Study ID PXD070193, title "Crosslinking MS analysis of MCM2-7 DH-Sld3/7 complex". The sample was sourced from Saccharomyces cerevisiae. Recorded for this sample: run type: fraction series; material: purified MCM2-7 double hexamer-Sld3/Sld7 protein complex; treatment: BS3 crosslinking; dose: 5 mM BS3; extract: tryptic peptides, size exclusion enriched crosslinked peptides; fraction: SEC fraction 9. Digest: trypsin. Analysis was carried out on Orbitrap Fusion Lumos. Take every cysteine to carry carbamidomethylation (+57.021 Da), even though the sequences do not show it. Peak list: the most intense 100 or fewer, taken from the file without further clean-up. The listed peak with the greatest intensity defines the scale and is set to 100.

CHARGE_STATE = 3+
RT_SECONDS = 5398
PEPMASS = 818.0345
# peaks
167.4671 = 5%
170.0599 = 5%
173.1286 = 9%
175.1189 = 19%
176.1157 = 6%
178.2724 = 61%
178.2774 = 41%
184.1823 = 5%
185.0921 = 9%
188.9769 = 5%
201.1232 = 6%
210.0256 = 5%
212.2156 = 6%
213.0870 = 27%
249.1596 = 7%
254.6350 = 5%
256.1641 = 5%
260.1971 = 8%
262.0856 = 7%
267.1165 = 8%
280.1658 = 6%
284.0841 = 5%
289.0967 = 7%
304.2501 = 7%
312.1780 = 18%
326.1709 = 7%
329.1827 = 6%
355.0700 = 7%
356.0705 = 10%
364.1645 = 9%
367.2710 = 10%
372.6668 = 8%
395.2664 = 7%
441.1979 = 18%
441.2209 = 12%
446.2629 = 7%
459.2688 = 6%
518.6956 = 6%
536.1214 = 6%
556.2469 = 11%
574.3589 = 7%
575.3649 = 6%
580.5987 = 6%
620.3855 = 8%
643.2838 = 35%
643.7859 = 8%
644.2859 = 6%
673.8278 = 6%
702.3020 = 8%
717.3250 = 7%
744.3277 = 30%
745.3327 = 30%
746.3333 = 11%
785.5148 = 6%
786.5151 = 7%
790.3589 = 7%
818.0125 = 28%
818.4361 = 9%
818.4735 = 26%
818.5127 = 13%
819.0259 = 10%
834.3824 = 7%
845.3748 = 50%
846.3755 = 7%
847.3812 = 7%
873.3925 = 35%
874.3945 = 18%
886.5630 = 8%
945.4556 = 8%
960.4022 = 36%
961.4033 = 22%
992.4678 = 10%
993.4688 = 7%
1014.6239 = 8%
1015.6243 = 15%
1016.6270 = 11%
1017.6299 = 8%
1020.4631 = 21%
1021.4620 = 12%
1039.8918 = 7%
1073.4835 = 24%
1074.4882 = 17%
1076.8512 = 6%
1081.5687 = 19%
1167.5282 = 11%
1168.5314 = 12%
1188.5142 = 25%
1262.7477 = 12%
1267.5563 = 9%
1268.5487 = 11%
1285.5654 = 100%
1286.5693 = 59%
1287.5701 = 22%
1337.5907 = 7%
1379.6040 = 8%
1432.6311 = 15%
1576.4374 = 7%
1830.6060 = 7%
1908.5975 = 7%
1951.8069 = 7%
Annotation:
  175.1189 y1 +R
  312.1780 y2 +H
  441.2209 y3 +E
  556.2469 y4 +D
  643.2838 y5 +S
  744.3277 y6 +T
  372.6668 y6++
  845.3748 y7 +T
  960.4022 y8 +D
  1073.4835 y9 +L
  1188.5142 y10 +D
  1285.5654 y11 +P
  1432.6311 y12 +F
  790.3589 y13++ +F
  873.3925 b7
  1020.4631 b8 +F
  1167.5282 b9 +F
  1379.6040 b11 +PD
  1267.5563 y11-H2O
  1268.5487 y11-NH3
  1951.8069 y16-NH3
  992.4678 a8
  173.1286 int SL-CO
  185.0921 int PS
  201.1232 int SL
  213.0870 int PD
  262.0856 int TC
  289.0967 int CQ
  326.1709 int PDL
  441.1979 int PDLD
  644.2859 y5 13C
  846.3755 y7 13C
  847.3812 y7 13C2
  874.3945 b7 13C
  961.4033 y8 13C
  993.4688 a8 13C
  1021.4620 b8 13C
  1074.4882 y9 13C
  1168.5314 b9 13C
  1286.5693 y11 13C
  1287.5701 y11 13C2
Peptide call: WPSLTCQFFPDLDTTSDEHR
Probability: 0.99
Elemental formula: C108H154N28O36S
Precursor mass error: +0.6 ppm
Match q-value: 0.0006
Protein: Histone-binding protein MSI1 (MSI1, P13712)
Organism: Saccharomyces cerevisiae
Observed mass: 2451.082 Da
Order not fixed by the main ion series: W1-Q7